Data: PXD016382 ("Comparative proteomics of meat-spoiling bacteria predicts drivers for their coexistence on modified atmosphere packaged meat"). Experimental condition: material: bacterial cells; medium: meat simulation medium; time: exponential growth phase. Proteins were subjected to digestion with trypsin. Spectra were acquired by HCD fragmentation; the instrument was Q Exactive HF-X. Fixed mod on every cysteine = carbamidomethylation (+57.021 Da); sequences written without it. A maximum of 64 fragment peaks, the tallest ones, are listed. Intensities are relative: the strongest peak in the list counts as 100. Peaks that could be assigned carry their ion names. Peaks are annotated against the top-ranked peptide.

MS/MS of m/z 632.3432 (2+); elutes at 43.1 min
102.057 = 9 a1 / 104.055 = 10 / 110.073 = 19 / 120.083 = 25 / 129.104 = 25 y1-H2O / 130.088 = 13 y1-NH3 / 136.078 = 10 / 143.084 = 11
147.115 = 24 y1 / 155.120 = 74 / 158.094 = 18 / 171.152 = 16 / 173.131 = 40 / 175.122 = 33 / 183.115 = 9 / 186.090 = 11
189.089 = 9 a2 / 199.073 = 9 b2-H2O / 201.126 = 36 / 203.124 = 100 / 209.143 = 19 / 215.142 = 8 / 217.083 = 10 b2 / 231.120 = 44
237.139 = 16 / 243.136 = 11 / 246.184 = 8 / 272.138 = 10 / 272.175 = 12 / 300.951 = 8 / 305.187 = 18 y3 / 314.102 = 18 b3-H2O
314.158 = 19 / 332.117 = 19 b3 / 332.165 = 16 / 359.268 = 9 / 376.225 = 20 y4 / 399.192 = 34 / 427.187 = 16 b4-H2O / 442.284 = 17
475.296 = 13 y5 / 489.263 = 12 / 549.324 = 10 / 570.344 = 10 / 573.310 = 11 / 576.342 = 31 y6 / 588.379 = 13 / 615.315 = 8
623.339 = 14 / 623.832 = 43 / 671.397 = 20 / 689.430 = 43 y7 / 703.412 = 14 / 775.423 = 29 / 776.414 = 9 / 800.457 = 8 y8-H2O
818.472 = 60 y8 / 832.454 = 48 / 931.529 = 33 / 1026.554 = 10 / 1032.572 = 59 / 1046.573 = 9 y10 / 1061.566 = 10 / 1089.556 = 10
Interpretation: ESDIELTVAGTK via the M+1 peak (90%)
Chemical formula: C53H91N13O22
Explained intensity: 26%
Bonds covered: 9 of 11
Precursor neutral mass: 1262.672 Da (M+1 peak)
Apparently also in the isolation window: NAFRPEFLNR, charge 2, m/z 632.33; its peaks: y1 (175.122); b2 (186.090); b4 (489.263); y4 (549.324); y6 (775.423); y7 (931.529); b9 (1089.556)